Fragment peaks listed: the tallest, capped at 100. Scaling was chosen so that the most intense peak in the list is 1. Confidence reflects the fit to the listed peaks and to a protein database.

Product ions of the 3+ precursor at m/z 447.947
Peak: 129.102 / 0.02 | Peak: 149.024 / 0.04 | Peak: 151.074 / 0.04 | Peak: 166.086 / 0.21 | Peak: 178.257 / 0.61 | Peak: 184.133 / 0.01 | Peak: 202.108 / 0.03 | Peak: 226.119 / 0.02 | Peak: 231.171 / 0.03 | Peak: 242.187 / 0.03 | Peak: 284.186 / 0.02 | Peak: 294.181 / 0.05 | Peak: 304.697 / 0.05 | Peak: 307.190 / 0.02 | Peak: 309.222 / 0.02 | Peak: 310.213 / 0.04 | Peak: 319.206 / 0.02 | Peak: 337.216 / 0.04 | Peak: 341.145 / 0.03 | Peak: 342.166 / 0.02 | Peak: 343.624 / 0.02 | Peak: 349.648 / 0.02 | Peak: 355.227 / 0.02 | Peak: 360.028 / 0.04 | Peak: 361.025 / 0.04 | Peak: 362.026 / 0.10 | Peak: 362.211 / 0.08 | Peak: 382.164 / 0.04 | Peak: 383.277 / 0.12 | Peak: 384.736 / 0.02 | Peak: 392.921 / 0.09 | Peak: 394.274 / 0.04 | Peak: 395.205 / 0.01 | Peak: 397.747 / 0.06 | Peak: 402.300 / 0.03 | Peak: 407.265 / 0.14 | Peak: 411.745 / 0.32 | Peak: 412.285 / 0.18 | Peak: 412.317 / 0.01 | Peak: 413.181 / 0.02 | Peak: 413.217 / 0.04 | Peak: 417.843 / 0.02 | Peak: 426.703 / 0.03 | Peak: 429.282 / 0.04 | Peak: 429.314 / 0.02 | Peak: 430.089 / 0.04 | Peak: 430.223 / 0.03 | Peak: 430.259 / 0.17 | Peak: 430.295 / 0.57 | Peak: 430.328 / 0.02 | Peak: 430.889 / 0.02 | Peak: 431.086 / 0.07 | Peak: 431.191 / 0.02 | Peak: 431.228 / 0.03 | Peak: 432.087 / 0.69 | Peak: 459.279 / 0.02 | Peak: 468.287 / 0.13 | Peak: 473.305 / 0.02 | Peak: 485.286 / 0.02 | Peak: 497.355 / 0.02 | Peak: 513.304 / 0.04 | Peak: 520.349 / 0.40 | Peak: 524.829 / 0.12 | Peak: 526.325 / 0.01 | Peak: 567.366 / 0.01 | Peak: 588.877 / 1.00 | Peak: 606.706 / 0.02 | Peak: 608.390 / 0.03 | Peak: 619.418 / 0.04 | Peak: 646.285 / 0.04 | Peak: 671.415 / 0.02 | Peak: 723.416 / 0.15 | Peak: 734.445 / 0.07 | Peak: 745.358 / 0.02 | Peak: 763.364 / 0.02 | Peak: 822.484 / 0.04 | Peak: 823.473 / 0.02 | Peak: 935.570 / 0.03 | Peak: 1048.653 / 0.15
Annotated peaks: y1 +F at 166.086, y2 +K at 294.181, y3 +L at 407.265, y4 +I at 520.349, y5 +V at 619.418, y5++ at 310.213, y6 +D at 734.445, b3 +RIL at 383.277, b5 +PQ at 608.390, b5++ at 304.697, b6 +D at 723.416, b6++ at 362.211, b7 +V at 822.484, b7++ at 411.745, b8 +I at 935.570, b8++ at 468.287, b9 +L at 1048.653, b9++ at 524.829, b10++ +K at 588.877, b8-H2O++ at 459.279, p++ at 671.415, internal PQ at 226.119, internal LK at 242.187, internal PQD at 341.145
Top candidate: RILPQDVILKF
P(correct): 0.99
Molecular formula: C64H108N16O15 | Theoretical neutral mass: 1340.8180 Da | Intensity explained: 47% | Cleavages seen: 7 of 10 | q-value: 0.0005 | Organism: Homo sapiens | Observed mass: 1340.819 Da | Residues the ladder does not order: R1-L3, P4-Q5

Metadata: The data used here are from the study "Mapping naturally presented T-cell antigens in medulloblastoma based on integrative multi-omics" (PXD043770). In terms of species, the sample is from Homo sapiens. The sample: material: brain tumor tissue; clinical group: medulloblastoma; extract: HLA class I immunoprecipitation (W6/32). Peptides analyzed as is, no protease digest. Precursors were fragmented using CID; instrument: Orbitrap Fusion Lumos.